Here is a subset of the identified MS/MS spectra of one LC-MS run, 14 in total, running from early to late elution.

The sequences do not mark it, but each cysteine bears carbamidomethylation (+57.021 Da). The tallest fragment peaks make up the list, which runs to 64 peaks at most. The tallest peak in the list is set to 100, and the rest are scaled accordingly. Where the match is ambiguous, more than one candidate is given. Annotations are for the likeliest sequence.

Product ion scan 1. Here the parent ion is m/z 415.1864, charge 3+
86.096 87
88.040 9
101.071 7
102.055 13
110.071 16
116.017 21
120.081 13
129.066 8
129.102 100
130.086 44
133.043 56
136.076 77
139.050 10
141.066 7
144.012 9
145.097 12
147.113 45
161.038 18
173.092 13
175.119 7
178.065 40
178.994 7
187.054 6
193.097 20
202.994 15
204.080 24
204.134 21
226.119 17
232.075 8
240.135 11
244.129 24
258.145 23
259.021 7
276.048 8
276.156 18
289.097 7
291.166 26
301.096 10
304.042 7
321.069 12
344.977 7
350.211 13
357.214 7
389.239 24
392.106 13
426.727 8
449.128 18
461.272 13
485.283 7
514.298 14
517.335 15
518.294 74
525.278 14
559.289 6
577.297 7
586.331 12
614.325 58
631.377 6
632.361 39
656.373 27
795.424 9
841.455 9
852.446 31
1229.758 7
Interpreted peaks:
* 129.10 = y1-H2O
* 86.10 = immonium L/I
* 136.08 = immonium Y
* 133.04 = a1
* 147.11 = y1
* 130.09 = y1-NH3
* 632.36 = y5
* 852.45 = y7
* 389.24 = y3
* 258.15 = y2-H2O
* 449.13 = b4
* 276.16 = y2
* 517.34 = y4
* 102.06 = immonium E
* 392.11 = b3
* 321.07 = b2
* 795.42 = y6
* 88.04 = immonium D
* 426.73 = y7^2
* 357.21 = int(DKI)
* 289.10 = int(CAG)
Likeliest peptide: CCAGYDKIEK (confidence 99%)
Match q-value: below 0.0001
Likely co-fragmented peptide: RKEAEIGGLSGK (3+, m/z 415.57): y2 204.13, y3 291.17, y5 461.27, b4 485.28, y6 518.29, b5 614.33, y7 631.38, b8 841.46

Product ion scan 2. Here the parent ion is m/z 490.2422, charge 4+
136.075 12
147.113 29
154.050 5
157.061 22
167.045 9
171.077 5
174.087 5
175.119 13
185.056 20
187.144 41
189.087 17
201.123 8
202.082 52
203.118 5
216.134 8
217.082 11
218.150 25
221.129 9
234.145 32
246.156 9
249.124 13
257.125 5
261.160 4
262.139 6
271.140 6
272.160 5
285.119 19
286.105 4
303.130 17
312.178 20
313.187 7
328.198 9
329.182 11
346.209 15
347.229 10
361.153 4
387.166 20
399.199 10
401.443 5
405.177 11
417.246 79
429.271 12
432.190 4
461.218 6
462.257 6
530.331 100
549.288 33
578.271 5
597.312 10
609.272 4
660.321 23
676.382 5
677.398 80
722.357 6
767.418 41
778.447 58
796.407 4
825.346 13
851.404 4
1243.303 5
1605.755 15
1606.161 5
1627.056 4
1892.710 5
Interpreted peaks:
* 549.29 = y5
* 234.15 = y2
* 147.11 = y1
* 660.32 = y6-NH3
* 189.09 = a2
* 303.13 = a3
* 825.35 = b7
* 217.08 = b2
* 347.23 = y3
* 216.13 = y2-H2O
* 462.26 = y4
* 578.27 = b5-H2O
Likeliest peptide: SENKHNDIELTQSDISK (confidence 90%)
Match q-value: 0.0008
Likely co-fragmented peptide: SNTFIAQAK (2+, m/z 490.26): b2 202.08, y2 218.15, y3 346.21, y4 417.25, y5 530.33, y6 677.40, y7 778.45

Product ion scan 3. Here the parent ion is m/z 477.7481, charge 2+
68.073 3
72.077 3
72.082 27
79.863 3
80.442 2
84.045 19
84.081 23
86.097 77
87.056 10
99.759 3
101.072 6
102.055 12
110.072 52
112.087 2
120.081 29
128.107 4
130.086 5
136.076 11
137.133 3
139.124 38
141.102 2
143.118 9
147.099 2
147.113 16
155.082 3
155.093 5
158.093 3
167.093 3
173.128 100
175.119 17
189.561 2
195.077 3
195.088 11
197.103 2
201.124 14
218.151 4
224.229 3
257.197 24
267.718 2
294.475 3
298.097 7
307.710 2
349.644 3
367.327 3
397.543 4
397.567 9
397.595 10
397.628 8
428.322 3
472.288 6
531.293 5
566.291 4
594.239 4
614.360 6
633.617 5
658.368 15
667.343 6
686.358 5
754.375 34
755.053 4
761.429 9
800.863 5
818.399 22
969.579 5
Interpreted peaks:
* 173.13 = a2
* 86.10 = immonium L/I
* 754.38 = y7
* 120.08 = immonium F
* 84.08 = immonium K-NH3
* 147.11 = y1
* 201.12 = b2
* 87.06 = immonium N
* 667.34 = y6
* 130.09 = y1-NH3
* 566.29 = y5
* 218.15 = y2
Likeliest peptide: SISTNSFAK (confidence 98%)
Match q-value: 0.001

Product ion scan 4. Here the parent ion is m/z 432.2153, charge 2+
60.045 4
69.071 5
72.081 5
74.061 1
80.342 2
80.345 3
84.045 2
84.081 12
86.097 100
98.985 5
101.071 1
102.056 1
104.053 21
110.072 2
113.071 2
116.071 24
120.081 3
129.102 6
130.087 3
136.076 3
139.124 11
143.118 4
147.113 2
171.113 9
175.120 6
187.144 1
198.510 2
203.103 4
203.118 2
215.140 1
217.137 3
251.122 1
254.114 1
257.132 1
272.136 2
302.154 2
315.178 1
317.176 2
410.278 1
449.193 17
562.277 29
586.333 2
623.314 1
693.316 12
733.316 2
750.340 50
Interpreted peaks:
* 86.10 = immonium L/I
* 750.34 = y6
* 562.28 = y4
* 104.05 = immonium M
* 449.19 = y3
* 693.32 = y5
* 171.11 = b2
* 175.12 = y1
* 143.12 = a2
* 302.15 = b3
* 733.32 = y6-NH3
* 272.14 = y2-NH3
Likeliest peptide: IGMLCNR (confidence 99%)
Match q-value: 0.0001

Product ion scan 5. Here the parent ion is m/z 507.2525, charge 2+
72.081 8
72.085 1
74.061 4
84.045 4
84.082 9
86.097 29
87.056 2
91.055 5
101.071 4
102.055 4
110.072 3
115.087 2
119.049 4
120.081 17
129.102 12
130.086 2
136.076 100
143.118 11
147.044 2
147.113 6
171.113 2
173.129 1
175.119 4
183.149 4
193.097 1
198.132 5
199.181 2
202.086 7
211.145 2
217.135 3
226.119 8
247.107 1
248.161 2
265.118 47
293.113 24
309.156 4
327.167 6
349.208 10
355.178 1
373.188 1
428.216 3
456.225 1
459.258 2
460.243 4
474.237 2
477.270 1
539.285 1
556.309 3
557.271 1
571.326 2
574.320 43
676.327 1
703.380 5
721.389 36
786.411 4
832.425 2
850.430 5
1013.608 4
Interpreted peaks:
* 136.08 = immonium Y
* 265.12 = a2
* 574.32 = y5
* 721.39 = y6
* 293.11 = b2
* 120.08 = immonium F
* 129.10 = y1-H2O
* 349.21 = y3
* 84.08 = immonium K-NH3
* 226.12 = int(PQ)
* 327.17 = int(PQT)
* 147.11 = y1
* 850.43 = y7
* 703.38 = y6-H2O
* 84.05 = immonium E-H2O
* 460.24 = y4-NH3
* 102.06 = immonium E
* 309.16 = int(PQT-H2O)
* 101.07 = immonium Q
* 74.06 = immonium T
* 556.31 = y5-H2O
* 428.22 = int(PQTT)
* 248.16 = y2
* 130.09 = y1-NH3
* 459.26 = y4-H2O
* 832.43 = y7-H2O
* 474.24 = int(FPQT)
* 477.27 = y4
* 373.19 = int(FPQ)
Likeliest peptide: YEFPQTTK (confidence 99%)
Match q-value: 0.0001

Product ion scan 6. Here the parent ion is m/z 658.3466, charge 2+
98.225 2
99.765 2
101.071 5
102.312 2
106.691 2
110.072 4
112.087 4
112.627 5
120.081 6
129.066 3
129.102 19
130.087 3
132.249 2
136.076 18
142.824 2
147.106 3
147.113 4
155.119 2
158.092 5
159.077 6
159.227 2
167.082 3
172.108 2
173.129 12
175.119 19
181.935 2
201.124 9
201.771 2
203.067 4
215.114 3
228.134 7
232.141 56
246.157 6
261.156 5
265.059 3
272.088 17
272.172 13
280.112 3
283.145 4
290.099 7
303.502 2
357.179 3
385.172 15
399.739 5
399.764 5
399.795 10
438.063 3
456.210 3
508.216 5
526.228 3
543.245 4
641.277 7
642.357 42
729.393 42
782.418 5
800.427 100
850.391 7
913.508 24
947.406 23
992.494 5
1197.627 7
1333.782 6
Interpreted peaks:
* 800.43 = y8
* 642.36 = y6
* 729.39 = y7
* 913.51 = y9
* 175.12 = y1
* 272.09 = b3-H2O
* 385.17 = b4-H2O
* 173.13 = int(SL-CO)
* 201.12 = int(SL)
* 290.10 = b3
* 159.08 = int(AS)
* 158.09 = y1-NH3
* 782.42 = y8-H2O
* 203.07 = b2
* 112.09 = immonium R-NH3
Likeliest peptide: SDSLIASPPSSVR (confidence 99%)
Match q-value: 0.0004

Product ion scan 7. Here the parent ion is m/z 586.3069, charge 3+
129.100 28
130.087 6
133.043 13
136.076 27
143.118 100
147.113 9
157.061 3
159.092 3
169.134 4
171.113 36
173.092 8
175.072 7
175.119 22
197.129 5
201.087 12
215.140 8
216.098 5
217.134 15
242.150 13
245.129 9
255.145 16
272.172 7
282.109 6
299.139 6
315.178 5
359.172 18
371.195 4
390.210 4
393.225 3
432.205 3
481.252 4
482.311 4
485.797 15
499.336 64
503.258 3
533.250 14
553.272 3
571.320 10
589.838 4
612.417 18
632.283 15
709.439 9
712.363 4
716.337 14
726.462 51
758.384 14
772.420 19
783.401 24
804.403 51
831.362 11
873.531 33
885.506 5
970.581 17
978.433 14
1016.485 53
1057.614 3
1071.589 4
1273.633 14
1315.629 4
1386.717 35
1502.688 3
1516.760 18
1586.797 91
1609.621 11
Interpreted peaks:
* 143.12 = a2
* 1586.80 = y14
* 1016.49 = y9
* 804.40 = y7
* 171.11 = b2
* 1386.72 = y12
* 175.12 = y1
* 255.15 = y2-NH3
* 533.25 = y4
* 1273.63 = y11
* 758.38 = y13^2
* 133.04 = immonium C(cam)
* 242.15 = b3
* 201.09 = int(AE)
* 215.14 = int(LT)
* 173.09 = int(AE-CO)
* 272.17 = y2
* 197.13 = int(LT-H2O)
* 371.20 = b4
* 432.21 = y3
Likeliest peptide: GIAELTRPDGTITCPR (confidence 99%)
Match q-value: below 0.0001

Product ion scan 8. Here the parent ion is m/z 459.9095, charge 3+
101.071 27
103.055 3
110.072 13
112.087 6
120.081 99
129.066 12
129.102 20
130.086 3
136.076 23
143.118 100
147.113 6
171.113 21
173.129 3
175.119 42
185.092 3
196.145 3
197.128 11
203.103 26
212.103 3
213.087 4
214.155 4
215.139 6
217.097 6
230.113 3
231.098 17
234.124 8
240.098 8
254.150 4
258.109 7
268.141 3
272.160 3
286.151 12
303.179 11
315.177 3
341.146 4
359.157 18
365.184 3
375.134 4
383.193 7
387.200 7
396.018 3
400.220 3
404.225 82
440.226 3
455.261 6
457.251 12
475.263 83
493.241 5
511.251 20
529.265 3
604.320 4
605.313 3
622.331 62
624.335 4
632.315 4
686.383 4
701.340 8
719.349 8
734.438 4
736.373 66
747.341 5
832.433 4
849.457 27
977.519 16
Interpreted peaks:
* 143.12 = a2
* 120.08 = immonium F
* 475.26 = y4
* 404.23 = y3
* 736.37 = y6
* 622.33 = y5
* 175.12 = y1
* 101.07 = immonium Q
* 849.46 = y7
* 203.10 = int(TE-CO)
* 171.11 = b2
* 511.25 = b5-H2O
* 359.16 = int(TEQ)
* 231.10 = int(TE)
* 977.52 = y8
* 457.25 = y4-H2O
* 286.15 = y2-NH3
* 303.18 = y2
* 197.13 = int(LT-H2O)
* 240.10 = int(EQ-H2O)
* 719.35 = y6-NH3
* 383.19 = b4-H2O
* 258.11 = int(EQ)
* 387.20 = y3-NH3
* 112.09 = immonium R-NH3
* 215.14 = int(LT)
* 832.43 = y7-NH3
* 604.32 = y5-H2O
* 213.09 = int(TE-H2O)
* 341.15 = int(TEQ-H2O)
* 254.15 = b3-H2O
* 624.34 = b6-H2O
* 230.11 = int(TQ)
* 529.27 = b5
* 272.16 = b3
* 212.10 = int(TQ-H2O)
Likeliest peptide: GLTEQINFATQR (confidence 99%)
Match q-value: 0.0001

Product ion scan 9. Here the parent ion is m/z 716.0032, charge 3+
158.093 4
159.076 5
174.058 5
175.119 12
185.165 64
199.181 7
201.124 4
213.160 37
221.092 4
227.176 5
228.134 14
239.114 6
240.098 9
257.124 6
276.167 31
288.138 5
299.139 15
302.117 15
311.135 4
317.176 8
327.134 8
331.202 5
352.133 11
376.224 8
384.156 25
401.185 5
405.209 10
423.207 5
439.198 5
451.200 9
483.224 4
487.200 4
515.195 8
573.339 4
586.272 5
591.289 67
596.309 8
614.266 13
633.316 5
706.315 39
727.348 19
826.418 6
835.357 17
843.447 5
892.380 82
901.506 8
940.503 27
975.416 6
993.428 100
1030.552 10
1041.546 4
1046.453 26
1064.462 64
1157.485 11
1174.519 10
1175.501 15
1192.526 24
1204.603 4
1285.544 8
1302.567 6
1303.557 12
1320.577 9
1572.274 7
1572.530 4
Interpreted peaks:
* 993.43 = y8
* 892.38 = y7
* 591.29 = y4
* 185.17 = a2
* 1064.46 = y9
* 706.32 = y5
* 213.16 = b2
* 276.17 = y2
* 1046.45 = y9-H2O
* 384.16 = int(YYG)
* 1192.53 = y10
* 727.35 = b6
* 835.36 = y6
* 299.14 = int(YY-CO)
* 1175.50 = y10-NH3
* 228.13 = int(VQ)
* 1303.56 = y11-NH3
* 175.12 = y1
* 352.13 = int(YGM)
* 1174.52 = y10-H2O
* 405.21 = y3
* 1320.58 = y11
* 451.20 = int(YGMV)
* 596.31 = b5
* 515.20 = int(YYGM)
* 327.13 = int(YY)
* 376.22 = b3
* 257.12 = int(QQ)
* 975.42 = y8-H2O
* 826.42 = b7
* 1302.57 = y11-H2O
* 159.08 = int(TG)
* 288.14 = int(GMV)
* 221.09 = int(YG)
* 158.09 = y1-NH3
* 483.22 = int(VYYG)
Likeliest peptide: IVYYGMVQQATGEDWETR (confidence 99%)
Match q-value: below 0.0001

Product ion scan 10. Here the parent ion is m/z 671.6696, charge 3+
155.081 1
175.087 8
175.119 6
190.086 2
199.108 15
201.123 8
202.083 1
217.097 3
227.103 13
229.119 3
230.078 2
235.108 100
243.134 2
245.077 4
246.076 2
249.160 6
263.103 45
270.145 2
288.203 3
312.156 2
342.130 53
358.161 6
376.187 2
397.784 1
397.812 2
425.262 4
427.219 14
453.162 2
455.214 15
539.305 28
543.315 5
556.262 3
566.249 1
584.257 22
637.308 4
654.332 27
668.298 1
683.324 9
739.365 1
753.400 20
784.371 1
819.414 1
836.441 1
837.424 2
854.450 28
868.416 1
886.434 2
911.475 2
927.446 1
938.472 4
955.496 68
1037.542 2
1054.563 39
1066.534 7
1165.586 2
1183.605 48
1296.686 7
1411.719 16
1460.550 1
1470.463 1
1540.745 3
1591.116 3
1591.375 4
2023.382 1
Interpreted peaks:
* 235.11 = a2
* 955.50 = y8
* 342.13 = int(PED)
* 1183.61 = y10
* 263.10 = b2
* 1054.56 = y9
* 854.45 = y7
* 539.31 = y4
* 654.33 = y5
* 584.26 = int(PEDIE)
* 753.40 = y6
* 1411.72 = y12
* 199.11 = int(PE-CO)
* 455.21 = int(LPED)
* 227.10 = int(PE)
* 683.32 = int(PEDIEV)
* 201.12 = int(VT)
* 1296.69 = y11
* 358.16 = int(EDI)
* 175.12 = y1
* 637.31 = y5-NH3
* 938.47 = y8-NH3
* 245.08 = int(ED)
* 425.26 = y3
* 229.12 = int(DI)
* 288.20 = y2
* 376.19 = b3
* 230.08 = int(DN)
* 243.13 = int(IE)
* 837.42 = y7-NH3
* 1037.54 = y9-NH3
* 836.44 = y7-H2O
* 819.41 = y14^2
* 202.08 = int(DN-CO)
Likeliest peptide: DFLPEDIEVTTVDNHLR (confidence 99%)
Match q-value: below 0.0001

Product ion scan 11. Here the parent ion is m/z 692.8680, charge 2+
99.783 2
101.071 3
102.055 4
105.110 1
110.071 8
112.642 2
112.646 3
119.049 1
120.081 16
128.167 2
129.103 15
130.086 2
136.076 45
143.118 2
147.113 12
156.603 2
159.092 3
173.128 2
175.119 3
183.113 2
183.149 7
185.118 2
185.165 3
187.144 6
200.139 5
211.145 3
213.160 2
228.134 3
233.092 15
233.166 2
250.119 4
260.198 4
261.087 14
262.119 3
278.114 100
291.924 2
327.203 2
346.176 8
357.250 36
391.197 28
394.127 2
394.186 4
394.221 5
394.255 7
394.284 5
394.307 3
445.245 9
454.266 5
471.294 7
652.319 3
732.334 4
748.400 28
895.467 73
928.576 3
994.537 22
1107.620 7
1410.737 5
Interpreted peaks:
* 278.11 = b2
* 895.47 = y8
* 136.08 = immonium Y
* 357.25 = y3
* 748.40 = y7
* 391.20 = b3
* 994.54 = y9
* 120.08 = immonium F
* 129.10 = y1-H2O
* 261.09 = b2-NH3
* 147.11 = y1
* 1107.62 = y10
* 183.15 = int(PL-CO)
* 471.29 = y4
* 454.27 = y4-NH3
* 200.14 = int(NL-CO)
* 260.20 = y2
* 250.12 = a2
* 228.13 = int(NL)
* 185.17 = int(LV-CO)
* 211.15 = int(PL)
* 262.12 = int(FGG)
* 130.09 = y1-NH3
* 327.20 = int(NLV)
* 213.16 = int(LV)
Likeliest peptide: YNLVFGGYNPLK (confidence 99%)
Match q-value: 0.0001

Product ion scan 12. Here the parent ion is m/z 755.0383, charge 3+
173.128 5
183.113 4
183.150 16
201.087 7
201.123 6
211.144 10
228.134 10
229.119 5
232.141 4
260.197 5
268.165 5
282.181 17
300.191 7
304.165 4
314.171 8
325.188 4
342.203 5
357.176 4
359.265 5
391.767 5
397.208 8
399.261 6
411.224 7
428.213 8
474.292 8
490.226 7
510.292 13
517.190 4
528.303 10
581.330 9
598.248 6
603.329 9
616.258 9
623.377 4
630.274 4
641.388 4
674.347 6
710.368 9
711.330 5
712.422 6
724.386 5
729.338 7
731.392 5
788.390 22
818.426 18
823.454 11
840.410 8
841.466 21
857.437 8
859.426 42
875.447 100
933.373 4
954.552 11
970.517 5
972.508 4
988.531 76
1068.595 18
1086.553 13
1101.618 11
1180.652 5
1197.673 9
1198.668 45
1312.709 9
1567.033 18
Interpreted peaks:
* 859.43 = y8
* 788.39 = y7
* 1086.55 = y10
* 1312.71 = y12
* 490.23 = y4
* 674.35 = y6
* 972.51 = y9
* 232.14 = y2
* 304.17 = b3
* 933.37 = b9-H2O
Likeliest peptide: FGVMEADNSLLNIANAIEEGR (confidence 90%)
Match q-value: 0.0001

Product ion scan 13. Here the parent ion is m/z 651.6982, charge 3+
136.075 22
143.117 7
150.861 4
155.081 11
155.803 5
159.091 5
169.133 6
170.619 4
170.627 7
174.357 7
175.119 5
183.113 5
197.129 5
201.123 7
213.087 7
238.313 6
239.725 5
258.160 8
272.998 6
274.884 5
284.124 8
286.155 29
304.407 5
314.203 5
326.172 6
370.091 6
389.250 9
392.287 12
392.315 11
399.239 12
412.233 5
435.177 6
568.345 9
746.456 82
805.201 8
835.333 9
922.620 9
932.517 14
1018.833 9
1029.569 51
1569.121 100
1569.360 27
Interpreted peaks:
* 746.46 = y6
* 1029.57 = y9
* 286.16 = b2
* 932.52 = y8
* 399.24 = b3
* 389.25 = y3
* 284.12 = int(PGE)
* 258.16 = a2
* 326.17 = int(IPD)
* 159.09 = immonium W
* 175.12 = y1
Likeliest peptide: WVLIPDLSPGEPFIITR (confidence 90%)
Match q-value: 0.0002

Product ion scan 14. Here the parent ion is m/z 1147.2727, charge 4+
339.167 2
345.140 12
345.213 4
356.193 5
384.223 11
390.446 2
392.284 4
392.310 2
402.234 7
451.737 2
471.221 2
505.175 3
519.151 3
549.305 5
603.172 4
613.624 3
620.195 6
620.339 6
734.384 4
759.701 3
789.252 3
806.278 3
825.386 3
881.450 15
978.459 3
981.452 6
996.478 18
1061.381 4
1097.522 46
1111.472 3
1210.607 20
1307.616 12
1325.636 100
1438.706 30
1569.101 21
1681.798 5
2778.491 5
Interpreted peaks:
* 1325.64 = y12
* 1097.52 = y10
* 1438.71 = y13
* 1210.61 = y11
* 996.48 = y9
* 881.45 = y8
* 345.14 = b3
* 1307.62 = y12-H2O
* 384.22 = y4-H2O
* 402.23 = y4
* 620.20 = b5
* 620.34 = y6
* 356.19 = int(NQL)
* 549.31 = y5
* 603.17 = b5-NH3
* 734.38 = y7
* 345.21 = y3
* 519.15 = int(NECD)
* 789.25 = b6-NH3
* 978.46 = y9-H2O
* 806.28 = b6
* 505.18 = b4
* 471.22 = int(NQID)
Likeliest peptide: TNECDWSSVFSQIAESHLDSEQNQLNQIDLTDFNAFGTPK (confidence 90%)
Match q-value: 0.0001

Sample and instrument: The sample was taken from Schistosoma mansoni. Sample details: material: esophageal fragment; time: adult, 45 days after mouse infection. Protease used: trypsin.